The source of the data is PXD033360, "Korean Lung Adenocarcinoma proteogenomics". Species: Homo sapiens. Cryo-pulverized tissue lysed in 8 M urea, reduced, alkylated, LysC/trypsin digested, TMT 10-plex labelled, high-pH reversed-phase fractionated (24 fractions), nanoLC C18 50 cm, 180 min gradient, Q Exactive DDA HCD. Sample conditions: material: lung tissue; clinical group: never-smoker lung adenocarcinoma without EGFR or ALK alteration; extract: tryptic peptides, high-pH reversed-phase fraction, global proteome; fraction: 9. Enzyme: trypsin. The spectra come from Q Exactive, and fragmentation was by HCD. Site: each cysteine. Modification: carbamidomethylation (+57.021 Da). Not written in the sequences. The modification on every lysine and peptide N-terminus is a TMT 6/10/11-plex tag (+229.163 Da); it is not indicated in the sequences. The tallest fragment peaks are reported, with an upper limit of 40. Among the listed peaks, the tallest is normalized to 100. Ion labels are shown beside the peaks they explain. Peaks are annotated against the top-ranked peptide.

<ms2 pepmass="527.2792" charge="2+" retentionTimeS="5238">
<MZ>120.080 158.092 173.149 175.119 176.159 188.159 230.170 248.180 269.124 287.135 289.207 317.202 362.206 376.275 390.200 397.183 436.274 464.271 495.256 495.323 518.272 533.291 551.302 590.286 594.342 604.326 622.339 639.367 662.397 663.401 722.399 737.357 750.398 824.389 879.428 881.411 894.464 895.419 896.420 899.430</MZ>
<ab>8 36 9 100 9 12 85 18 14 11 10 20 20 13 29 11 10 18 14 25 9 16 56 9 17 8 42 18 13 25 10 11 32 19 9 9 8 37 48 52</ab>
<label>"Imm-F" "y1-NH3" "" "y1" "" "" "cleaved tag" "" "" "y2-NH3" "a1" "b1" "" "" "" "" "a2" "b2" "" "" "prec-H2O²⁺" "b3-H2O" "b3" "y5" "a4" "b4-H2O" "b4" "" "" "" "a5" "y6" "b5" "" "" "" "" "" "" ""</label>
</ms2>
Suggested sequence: SFSAQER [high, 99%]
Calculated mass: 1052.5454 Da | Precursor error: -1.4 ppm | Protein: StAR-related lipid transfer protein 3 (STARD3, Q14849)